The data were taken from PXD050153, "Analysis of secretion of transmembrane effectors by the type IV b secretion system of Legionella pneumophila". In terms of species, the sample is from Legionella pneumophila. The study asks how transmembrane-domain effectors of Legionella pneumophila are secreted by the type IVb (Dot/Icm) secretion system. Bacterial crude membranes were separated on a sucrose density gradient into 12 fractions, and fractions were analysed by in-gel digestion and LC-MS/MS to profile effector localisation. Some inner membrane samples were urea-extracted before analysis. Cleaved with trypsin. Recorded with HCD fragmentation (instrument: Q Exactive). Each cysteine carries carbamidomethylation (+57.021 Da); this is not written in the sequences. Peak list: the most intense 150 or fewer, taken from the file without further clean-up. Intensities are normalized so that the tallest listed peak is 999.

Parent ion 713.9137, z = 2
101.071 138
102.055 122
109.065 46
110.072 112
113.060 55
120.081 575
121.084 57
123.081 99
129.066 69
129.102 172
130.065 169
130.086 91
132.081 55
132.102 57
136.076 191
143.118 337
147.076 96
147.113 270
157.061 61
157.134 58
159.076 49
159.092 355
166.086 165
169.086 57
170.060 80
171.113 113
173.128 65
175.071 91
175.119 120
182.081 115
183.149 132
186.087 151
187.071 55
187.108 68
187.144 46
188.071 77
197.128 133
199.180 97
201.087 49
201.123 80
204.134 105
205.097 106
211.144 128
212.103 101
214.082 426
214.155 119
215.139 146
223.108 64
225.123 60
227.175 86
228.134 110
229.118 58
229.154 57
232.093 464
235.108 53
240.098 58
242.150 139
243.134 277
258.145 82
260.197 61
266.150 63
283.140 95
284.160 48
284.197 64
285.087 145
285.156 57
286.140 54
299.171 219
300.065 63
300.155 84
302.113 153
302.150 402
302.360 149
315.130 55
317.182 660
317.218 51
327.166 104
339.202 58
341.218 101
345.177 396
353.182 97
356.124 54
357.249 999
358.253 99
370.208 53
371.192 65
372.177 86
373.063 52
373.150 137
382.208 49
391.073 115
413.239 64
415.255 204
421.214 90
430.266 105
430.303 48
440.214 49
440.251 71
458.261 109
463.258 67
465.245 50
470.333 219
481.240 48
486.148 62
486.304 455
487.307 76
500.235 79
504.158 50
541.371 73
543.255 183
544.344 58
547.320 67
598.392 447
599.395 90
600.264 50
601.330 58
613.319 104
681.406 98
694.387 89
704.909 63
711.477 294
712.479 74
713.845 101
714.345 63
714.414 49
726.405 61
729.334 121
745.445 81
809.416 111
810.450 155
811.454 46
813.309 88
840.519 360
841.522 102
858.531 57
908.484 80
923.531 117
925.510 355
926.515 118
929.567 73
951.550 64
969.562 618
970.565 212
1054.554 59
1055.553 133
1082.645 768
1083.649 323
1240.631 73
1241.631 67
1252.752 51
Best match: SSGILEEIGALPIK
Conf.: 0.99
Theoretical neutral mass: 1425.8079 Da
Order taken from the database: none
Assigned peaks: y3 (357.25); y10 (1082.65); a4 (317.18); y9 (969.56); b3 (232.09); y6 (598.39); b3-H2O (214.08); b4 (345.18); y8 (840.52); y10 isotope (1083.65); y7 (711.48); y1 (147.11); y4 (470.33); y9 isotope (970.57); y1-H2O (129.10); internal IGA (242.15); immonium E (102.06); b5 (458.26); a5 (430.27); b4-H2O (327.17); y8 isotope (841.52); y3 isotope (358.25); a2 (147.08); b2 (175.07); y1-NH3 (130.09); y6 isotope (599.40); internal LEE (372.18); internal EIG (300.16); internal SGI (258.15); y7 isotope (712.48); y5 (541.37); b5-H2O (440.25); internal EIGA (371.19); y9-H2O (951.55); internal GILE (413.24); internal GIL (284.20); precursor-H2O++ (704.91); y2 (260.20); b2-H2O (157.06); internal GALP (339.20); y12 (1252.75)